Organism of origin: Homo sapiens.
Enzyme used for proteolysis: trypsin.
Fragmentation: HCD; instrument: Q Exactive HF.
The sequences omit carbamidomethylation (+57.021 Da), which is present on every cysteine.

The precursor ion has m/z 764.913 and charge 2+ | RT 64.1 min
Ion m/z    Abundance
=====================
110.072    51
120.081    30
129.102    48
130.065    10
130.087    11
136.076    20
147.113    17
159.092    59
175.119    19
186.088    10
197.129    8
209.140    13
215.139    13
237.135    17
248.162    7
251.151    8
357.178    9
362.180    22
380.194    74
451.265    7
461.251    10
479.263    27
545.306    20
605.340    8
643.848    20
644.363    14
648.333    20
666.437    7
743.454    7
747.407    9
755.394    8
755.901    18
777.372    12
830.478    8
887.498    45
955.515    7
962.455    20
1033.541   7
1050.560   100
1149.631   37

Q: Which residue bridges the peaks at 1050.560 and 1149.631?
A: Measured gap 99.071 versus residue mass 99.068: a match to valine (V).

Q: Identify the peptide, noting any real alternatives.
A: ELHVYGSVVPVSSR (0.99)

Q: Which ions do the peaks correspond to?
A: 175.119 y1 +R | 545.306 y5 | 830.478 y8 +SVV | 887.498 y9 +G | 1050.560 y10 +Y | 1149.631 y11 +V | 643.848 y12++ +H | 380.194 b3 +ELH | 479.263 b4 +V | 1033.541 y10-NH3 | 362.180 b3-H2O | 461.251 b4-H2O | 215.139 a2 | 451.265 a4 | 755.901 parent-H2O++ | 197.129 int VP | 209.140 int HV-CO | 237.135 int HV | 251.151 int LH | 110.072 imm. H | 136.076 imm. Y

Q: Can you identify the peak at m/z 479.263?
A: The peak at m/z 479.263 is assigned to b4, which represents the first 4 residues (ELHV), charge 1+.